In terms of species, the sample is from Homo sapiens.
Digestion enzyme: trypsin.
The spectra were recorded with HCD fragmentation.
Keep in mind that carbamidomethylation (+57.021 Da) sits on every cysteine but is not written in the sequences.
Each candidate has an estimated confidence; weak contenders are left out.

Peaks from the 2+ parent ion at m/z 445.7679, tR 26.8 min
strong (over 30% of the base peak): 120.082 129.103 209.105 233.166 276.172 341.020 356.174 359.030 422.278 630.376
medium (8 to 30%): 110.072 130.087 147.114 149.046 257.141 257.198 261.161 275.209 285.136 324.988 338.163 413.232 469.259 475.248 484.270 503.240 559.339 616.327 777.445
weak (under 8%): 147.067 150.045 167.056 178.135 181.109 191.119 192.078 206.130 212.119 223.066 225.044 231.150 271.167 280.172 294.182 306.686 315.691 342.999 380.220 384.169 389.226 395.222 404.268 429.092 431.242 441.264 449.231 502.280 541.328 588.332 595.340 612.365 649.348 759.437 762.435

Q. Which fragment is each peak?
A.
y1: 147.114
y2: 275.209
y3: 422.278
y4: 559.339
y4^2+: 280.172
y5: 630.376
y5^2+: 315.691
y6: 777.445
y6^2+: 389.226
b2: 261.161
b4: 469.259
b5: 616.327
y1-H2O: 129.103
y1-NH3: 130.087
y2-H2O: 257.198
y3-H2O: 404.268
y4-H2O: 541.328
a2: 233.166
a4: 441.264
a5: 588.332
int(FAH): 356.174
int(HFK): 413.232
int(AHFK): 484.270
int(FAHF): 503.240
immonium H: 110.072
immonium F: 120.082

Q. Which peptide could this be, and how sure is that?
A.
* LFAHFKK - 0.99

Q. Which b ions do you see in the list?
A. b2, b4 and b5.

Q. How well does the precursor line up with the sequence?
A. Theoretical m/z = 445.7660, thus error = +4.3 ppm.